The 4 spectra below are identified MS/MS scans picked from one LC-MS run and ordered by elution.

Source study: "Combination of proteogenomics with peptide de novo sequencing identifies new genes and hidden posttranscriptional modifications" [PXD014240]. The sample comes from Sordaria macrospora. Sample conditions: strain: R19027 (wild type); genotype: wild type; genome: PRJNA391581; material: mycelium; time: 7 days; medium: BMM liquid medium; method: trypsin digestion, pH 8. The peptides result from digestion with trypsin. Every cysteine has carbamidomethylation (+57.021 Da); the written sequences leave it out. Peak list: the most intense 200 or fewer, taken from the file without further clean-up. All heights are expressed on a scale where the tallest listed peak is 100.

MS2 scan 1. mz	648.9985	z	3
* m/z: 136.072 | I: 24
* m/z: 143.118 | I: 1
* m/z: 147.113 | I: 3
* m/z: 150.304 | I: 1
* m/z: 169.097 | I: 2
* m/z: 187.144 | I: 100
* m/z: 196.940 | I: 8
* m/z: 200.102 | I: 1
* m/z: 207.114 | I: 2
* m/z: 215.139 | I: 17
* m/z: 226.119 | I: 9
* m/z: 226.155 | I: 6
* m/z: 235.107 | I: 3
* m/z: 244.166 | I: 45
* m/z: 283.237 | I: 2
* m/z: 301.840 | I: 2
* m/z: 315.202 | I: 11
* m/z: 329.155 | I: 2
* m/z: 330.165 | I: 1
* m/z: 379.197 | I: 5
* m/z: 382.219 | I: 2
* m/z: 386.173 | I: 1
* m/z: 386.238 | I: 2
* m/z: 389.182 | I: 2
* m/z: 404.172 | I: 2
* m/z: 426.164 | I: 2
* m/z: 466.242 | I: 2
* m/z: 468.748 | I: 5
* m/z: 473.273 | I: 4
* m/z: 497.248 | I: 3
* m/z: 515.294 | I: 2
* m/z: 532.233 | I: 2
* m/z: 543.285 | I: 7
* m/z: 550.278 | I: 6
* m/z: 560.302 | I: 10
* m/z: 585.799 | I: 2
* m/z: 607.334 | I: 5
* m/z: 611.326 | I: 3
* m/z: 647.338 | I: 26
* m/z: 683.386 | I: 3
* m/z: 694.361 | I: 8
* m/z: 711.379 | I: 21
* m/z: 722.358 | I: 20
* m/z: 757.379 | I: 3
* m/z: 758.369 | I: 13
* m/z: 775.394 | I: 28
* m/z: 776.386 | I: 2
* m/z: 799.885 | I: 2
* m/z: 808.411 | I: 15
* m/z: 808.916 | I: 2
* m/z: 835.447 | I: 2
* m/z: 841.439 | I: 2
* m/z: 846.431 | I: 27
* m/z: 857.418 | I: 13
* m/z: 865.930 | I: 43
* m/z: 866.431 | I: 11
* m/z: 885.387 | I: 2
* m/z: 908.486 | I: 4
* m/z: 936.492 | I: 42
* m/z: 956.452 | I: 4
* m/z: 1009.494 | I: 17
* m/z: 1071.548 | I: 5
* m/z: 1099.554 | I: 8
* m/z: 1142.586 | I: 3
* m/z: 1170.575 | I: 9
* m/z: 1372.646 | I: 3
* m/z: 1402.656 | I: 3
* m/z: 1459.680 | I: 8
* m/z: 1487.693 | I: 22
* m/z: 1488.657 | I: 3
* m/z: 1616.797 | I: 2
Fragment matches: 147.11 -> y1 +K | 244.17 -> y2 +P | 315.20 -> y3 +A | 386.24 -> y4 +A | 473.27 -> y5 +S | 560.30 -> y6 +S | 647.34 -> y7 +S | 775.39 -> y8 +Q | 846.43 -> y9 +A | 1009.49 -> y10 +Y | 808.41 -> y16²⁺ | 865.93 -> y17²⁺ +D | 215.14 -> b2 +TL | 330.17 -> b3 +D | 543.29 -> b5 +GR | 711.38 -> b7 +PA | 936.49 -> b9 +PQ | 468.75 -> b9²⁺ | 1099.55 -> b10 +Y | 550.28 -> b10²⁺ | 1170.58 -> b11 +A | 585.80 -> b11²⁺ | 226.16 -> y2-H2O | 757.38 -> y8-H2O | 758.37 -> y8-NH3 | 379.20 -> y8-H2O²⁺ | 857.42 -> y17-NH3²⁺ | 187.14 -> a2 | 515.29 -> a5 | 683.39 -> a7 | 169.10 -> internal PA | 200.10 -> internal AQ | 207.11 -> internal YA-CO | 226.12 -> internal PQ | 235.11 -> internal YA | 329.16 -> internal DGR | 382.22 -> internal GRPA | 389.18 -> internal PQY | 808.92 -> y16²⁺ iso1 | 866.43 -> y17²⁺ iso1
Peptide call: TLDGRPAPQYAQSSSAAPK (99%)
Share of listed intensity explained: 78%

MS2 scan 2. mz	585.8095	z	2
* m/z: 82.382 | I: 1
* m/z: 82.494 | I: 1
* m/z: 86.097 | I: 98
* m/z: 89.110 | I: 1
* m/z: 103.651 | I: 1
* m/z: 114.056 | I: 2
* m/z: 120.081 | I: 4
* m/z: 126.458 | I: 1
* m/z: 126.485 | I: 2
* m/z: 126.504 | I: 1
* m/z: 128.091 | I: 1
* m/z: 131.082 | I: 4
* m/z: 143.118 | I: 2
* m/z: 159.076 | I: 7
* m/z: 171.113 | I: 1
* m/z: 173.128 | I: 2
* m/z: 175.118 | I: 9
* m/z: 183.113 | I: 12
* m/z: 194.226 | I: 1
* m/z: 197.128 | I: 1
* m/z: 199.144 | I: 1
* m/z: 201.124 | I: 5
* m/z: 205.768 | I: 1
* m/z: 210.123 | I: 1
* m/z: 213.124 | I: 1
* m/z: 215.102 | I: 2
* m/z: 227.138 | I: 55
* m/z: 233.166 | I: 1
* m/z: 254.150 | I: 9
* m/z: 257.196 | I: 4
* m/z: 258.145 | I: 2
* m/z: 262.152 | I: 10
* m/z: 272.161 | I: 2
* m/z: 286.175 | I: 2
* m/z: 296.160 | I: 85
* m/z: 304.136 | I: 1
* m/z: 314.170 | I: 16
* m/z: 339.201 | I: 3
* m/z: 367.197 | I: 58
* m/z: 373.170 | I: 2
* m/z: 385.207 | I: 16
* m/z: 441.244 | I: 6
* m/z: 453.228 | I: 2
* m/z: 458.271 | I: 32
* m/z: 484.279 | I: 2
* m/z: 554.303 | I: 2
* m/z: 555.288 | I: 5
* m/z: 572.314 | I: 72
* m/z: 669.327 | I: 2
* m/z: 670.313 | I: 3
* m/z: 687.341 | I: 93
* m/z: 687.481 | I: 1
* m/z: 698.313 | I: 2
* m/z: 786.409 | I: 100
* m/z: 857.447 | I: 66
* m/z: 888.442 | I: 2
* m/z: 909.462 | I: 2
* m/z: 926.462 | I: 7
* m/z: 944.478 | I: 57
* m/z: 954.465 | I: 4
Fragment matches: 175.12 -> y1 +R | 262.15 -> y2 +S | 458.27 -> y4 +PV | 572.31 -> y5 +N | 687.34 -> y6 +D | 786.41 -> y7 +V | 857.45 -> y8 +A | 944.48 -> y9 +S | 114.06 -> b1 +(+42.01)-A | 227.14 -> b2 +L | 314.17 -> b3 +S | 385.21 -> b4 +A | 484.28 -> b5 +V | 909.46 -> b9 | 441.24 -> y4-NH3 | 554.30 -> y5-H2O | 555.29 -> y5-NH3 | 669.33 -> y6-H2O | 670.31 -> y6-NH3 | 926.46 -> y9-H2O | 296.16 -> b3-H2O | 367.20 -> b4-H2O | 199.14 -> a2 | 286.18 -> a3 | 131.08 -> internal SA-CO | 143.12 -> internal AV-CO | 159.08 -> internal SA | 171.11 -> internal AV | 173.13 -> internal LS-CO | 183.11 -> internal LS-H2O | 197.13 -> internal PV | 201.12 -> internal LS | 215.10 -> internal VD | 254.15 -> internal LSA-H2O | 258.15 -> internal SAV | 272.16 -> internal LSA | 373.17 -> internal SAVD | 86.10 -> imm. L/I
Peptide call: (+42.01)-ALSAVDNPVSR (99%)
Share of listed intensity explained: 96%

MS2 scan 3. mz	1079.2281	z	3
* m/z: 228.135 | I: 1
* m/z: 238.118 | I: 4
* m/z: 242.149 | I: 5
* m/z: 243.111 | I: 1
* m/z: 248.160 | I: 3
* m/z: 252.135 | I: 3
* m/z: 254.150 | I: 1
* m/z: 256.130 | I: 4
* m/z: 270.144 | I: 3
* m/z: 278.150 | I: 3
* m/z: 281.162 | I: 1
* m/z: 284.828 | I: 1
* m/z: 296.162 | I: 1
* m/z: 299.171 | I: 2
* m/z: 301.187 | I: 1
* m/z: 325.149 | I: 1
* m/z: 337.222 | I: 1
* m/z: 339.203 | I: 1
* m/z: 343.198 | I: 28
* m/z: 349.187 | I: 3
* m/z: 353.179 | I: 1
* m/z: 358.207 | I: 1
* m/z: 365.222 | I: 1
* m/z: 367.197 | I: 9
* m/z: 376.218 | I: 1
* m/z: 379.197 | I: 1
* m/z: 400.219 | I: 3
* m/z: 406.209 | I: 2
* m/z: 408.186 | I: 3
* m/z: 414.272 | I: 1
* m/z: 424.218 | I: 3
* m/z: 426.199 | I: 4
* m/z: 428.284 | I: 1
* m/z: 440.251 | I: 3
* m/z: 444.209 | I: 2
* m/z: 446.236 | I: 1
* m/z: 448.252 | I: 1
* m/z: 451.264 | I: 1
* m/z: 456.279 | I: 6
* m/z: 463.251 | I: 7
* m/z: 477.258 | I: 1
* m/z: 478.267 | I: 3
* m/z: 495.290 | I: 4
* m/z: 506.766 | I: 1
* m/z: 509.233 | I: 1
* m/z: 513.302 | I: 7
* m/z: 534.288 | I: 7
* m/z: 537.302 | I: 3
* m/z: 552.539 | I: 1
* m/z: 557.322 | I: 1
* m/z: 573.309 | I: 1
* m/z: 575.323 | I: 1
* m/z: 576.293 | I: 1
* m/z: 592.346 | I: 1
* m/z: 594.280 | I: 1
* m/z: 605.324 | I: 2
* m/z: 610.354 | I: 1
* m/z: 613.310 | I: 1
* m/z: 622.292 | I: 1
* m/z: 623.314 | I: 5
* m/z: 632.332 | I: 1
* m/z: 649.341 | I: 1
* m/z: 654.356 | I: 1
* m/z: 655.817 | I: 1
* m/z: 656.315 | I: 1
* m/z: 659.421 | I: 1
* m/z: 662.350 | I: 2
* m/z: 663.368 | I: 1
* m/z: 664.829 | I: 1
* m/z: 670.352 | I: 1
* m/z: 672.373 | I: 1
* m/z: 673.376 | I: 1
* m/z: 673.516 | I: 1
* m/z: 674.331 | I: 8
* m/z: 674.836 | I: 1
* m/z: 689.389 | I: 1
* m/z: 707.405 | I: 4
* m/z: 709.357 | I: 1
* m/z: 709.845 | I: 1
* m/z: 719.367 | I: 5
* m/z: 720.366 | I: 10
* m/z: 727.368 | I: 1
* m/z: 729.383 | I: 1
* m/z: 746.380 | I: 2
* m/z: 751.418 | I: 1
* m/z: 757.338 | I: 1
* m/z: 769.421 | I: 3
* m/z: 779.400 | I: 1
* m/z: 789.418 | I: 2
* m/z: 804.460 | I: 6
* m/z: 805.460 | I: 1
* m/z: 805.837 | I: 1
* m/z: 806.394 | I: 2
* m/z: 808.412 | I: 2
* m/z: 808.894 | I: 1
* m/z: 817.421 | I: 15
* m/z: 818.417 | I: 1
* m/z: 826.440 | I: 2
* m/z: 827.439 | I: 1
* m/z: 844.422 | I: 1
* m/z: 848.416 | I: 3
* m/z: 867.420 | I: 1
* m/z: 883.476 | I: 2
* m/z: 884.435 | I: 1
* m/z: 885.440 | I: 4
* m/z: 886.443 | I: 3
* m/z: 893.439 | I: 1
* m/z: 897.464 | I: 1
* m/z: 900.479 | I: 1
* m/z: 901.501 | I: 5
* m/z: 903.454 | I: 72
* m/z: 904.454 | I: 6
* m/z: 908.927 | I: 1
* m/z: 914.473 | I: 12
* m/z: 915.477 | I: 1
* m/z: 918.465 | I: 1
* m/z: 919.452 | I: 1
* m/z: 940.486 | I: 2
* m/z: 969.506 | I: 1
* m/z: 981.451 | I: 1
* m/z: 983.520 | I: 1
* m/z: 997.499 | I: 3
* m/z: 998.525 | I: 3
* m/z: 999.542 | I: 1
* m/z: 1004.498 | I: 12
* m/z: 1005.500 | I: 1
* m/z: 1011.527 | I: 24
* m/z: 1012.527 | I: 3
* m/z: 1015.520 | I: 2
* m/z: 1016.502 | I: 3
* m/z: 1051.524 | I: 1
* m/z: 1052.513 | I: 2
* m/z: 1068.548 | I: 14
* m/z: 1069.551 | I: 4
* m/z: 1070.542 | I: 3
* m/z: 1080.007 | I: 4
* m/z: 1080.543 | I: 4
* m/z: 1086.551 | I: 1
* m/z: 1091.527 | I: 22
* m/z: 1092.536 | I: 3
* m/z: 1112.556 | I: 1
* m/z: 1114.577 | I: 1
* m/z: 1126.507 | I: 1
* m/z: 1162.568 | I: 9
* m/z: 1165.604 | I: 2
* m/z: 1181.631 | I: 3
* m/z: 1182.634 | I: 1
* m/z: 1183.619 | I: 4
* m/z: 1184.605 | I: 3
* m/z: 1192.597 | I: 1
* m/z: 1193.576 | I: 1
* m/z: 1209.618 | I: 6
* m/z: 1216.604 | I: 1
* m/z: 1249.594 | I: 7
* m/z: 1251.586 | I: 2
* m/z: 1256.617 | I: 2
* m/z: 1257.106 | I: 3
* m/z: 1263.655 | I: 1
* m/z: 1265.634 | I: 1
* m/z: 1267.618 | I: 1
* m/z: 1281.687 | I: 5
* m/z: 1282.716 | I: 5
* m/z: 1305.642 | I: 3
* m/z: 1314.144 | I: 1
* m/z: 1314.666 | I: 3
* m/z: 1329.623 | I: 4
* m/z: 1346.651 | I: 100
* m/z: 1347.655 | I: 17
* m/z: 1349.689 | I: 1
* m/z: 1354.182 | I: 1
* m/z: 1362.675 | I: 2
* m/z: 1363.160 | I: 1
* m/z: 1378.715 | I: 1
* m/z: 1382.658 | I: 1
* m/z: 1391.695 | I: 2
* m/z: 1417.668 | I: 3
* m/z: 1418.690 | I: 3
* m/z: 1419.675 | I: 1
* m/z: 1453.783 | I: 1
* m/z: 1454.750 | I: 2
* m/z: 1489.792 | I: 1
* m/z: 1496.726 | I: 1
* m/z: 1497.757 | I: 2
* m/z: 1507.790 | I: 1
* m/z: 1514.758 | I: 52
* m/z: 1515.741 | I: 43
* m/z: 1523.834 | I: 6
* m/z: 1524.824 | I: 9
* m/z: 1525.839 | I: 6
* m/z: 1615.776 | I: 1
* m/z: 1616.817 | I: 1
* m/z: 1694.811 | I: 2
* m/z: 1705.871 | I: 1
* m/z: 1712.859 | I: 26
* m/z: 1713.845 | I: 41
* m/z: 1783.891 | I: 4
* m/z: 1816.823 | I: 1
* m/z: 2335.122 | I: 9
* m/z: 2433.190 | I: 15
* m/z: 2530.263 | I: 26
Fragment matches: 248.16 -> y2 +TK | 376.22 -> y3 +Q | 463.25 -> y4 +S | 534.29 -> y5 +A | 605.32 -> y6 +A | 662.35 -> y7 +G | 719.37 -> y8 +G | 806.39 -> y9 +S | 903.45 -> y10 +P | 1004.50 -> y11 +T | 1091.53 -> y12 +S | 1162.57 -> y13 +A | 1249.59 -> y14 +S | 1346.65 -> y15 +P | 1417.67 -> y16 +A | 709.36 -> y16²⁺ | 1514.76 -> y17 +P | 1615.78 -> y18 +T | 808.41 -> y18²⁺ | 1712.86 -> y19 +P | 1783.89 -> y20 +A | 2335.12 -> y26 | 1216.60 -> y27²⁺ +P | 343.20 -> b3 +TIQ | 456.28 -> b4 +I | 513.30 -> b5 +G | 610.35 -> b6 +P | 707.41 -> b7 +P | 804.46 -> b8 +P | 901.50 -> b9 +P | 1523.83 -> b16 | 358.21 -> y3-H2O | 885.44 -> y10-H2O | 1329.62 -> y15-NH3 | 664.83 -> y15-H2O²⁺ | 1496.73 -> y17-H2O | 1694.81 -> y19-H2O | 848.42 -> y19-NH3²⁺ | 1256.62 -> y28-NH3²⁺ | 495.29 -> b5-H2O | 592.35 -> b6-H2O | 689.39 -> b7-H2O | 1165.60 -> b12-NH3 | 428.28 -> a4 | 238.12 -> internal APS-H2O | 242.15 -> internal IQ | 243.11 -> internal GNA | 252.14 -> internal GPP | 256.13 -> internal APS | 270.14 -> internal APT | 278.15 -> internal PTP-H2O | 296.16 -> internal PTP | 299.17 -> internal QIG | 349.19 -> internal GPPP | 353.18 -> internal PAPS | 367.20 -> internal APTP | 379.20 -> internal PPPS | 424.22 -> internal PAPSA | 444.21 -> internal PSAST | 478.27 -> internal PPPSV | 805.46 -> b8 iso1 | 886.44 -> y10-H2O iso1 | 904.45 -> y10 iso1 | 1005.50 -> y11 iso1 | 1092.54 -> y12 iso1 | 1347.66 -> y15 iso1
Peptide call: TIQIGPPPPPPSVGNAPTPAPSASTPSGGAASQTK (99%)
Share of listed intensity explained: 55%

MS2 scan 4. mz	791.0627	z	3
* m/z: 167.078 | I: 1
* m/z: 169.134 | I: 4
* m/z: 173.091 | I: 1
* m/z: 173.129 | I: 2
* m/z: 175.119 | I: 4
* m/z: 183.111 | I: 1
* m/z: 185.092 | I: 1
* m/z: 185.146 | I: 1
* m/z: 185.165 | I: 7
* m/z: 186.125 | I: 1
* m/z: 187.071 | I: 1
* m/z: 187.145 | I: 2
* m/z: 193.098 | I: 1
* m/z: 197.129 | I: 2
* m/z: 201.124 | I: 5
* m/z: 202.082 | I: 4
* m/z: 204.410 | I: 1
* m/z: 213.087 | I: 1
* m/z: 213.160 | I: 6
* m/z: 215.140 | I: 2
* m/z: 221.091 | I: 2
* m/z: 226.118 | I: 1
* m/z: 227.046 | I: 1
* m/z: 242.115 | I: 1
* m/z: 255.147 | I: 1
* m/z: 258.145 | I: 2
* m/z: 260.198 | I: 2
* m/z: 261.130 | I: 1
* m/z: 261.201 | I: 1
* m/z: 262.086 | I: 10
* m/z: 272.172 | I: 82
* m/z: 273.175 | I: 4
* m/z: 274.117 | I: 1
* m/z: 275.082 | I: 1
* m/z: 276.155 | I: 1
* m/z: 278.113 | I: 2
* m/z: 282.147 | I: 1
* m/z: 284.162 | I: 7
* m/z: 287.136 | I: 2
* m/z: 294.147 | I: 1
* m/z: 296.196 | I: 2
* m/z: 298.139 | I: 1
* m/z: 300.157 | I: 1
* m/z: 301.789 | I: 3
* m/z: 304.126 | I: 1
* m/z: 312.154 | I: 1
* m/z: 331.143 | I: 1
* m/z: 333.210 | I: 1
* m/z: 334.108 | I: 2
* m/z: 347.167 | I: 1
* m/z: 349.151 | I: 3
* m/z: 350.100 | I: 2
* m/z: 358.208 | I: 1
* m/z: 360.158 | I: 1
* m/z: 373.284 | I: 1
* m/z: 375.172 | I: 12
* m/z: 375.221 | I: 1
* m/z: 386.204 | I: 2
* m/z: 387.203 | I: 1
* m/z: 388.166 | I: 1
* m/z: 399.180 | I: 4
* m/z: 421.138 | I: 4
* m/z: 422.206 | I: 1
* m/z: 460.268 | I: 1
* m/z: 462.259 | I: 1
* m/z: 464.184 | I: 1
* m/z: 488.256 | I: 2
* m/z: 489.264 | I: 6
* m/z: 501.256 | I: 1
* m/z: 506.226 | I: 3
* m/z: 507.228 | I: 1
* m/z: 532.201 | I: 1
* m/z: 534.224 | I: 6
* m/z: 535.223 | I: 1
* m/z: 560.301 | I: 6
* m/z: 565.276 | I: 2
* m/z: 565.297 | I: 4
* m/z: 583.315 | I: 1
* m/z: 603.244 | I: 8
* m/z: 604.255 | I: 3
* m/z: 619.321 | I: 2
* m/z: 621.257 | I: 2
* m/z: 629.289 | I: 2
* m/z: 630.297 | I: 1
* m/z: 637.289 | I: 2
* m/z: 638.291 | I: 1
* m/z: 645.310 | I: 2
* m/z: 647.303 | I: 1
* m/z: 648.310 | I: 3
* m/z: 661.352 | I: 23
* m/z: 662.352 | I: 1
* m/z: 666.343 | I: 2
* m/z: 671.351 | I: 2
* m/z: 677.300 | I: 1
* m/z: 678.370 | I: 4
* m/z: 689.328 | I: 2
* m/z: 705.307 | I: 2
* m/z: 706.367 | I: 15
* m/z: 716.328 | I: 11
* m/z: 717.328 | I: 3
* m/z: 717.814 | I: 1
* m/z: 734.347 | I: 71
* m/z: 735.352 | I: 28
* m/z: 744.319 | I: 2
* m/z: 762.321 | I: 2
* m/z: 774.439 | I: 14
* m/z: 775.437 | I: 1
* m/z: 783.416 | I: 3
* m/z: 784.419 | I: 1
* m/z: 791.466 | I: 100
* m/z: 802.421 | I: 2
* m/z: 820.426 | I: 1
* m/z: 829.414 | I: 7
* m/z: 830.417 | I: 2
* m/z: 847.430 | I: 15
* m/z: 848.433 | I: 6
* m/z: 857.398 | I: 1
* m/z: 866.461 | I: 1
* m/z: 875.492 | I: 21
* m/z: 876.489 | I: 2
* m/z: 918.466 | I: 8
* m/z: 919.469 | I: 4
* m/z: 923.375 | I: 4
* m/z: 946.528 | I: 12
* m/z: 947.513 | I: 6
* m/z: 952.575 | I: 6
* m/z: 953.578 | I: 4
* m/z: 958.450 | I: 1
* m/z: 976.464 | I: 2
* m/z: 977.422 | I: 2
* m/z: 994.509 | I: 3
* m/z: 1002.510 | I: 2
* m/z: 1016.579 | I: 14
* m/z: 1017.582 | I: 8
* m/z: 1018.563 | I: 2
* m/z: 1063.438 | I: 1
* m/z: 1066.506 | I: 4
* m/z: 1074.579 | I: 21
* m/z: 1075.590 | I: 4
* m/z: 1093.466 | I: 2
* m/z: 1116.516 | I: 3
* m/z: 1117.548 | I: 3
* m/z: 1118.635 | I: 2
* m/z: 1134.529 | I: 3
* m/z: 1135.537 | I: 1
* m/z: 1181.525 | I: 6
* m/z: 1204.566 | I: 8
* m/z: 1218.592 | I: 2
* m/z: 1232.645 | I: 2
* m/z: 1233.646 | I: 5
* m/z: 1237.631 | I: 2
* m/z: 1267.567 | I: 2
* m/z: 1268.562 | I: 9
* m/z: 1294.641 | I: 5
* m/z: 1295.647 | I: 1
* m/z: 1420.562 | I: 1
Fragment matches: 276.16 -> y2 +EK | 375.22 -> y3 +V | 489.26 -> y4 +N | 560.30 -> y5 +A | 661.35 -> y6 +T | 774.44 -> y7 +I | 875.49 -> y8 +T | 946.53 -> y9 +A | 1074.58 -> y11 +GA | 1237.63 -> y12 +Y | 619.32 -> y12²⁺ | 1294.64 -> y13 +G | 666.34 -> y20³⁺ | 262.09 -> b2 +TC | 375.17 -> b3 +L | 488.26 -> b4 +L | 705.31 -> b6 +GC | 762.32 -> b7 +G | 976.46 -> b9 +IT | 1134.53 -> b11 +TG | 258.15 -> y2-H2O | 744.32 -> b7-H2O | 857.40 -> b8-H2O | 958.45 -> b9-H2O | 1116.52 -> b11-H2O | 275.08 -> internal GCG | 278.11 -> internal GYG | 287.14 -> internal TAN | 331.14 -> internal LGC | 349.15 -> internal GYGA | 386.20 -> internal TANV | 388.17 -> internal LGCG | 662.35 -> y6 iso1 | 775.44 -> y7 iso1 | 876.49 -> y8 iso1 | 1075.59 -> y11 iso1 | 1135.54 -> b11 iso1 | 1295.65 -> y13 iso1
Peptide call: TCLLGCGITTGYGAATITANVEK (99%)
Share of listed intensity explained: 23%
Probably co-isolated: LSLSDM(+15.99)AIPYSDPR [z=2] - 175.12 -> y1 | 201.12 -> b2 | 272.17 -> y2 | 734.35 -> y6 | 847.43 -> y7 | 918.47 -> y8 | 1267.57 -> y11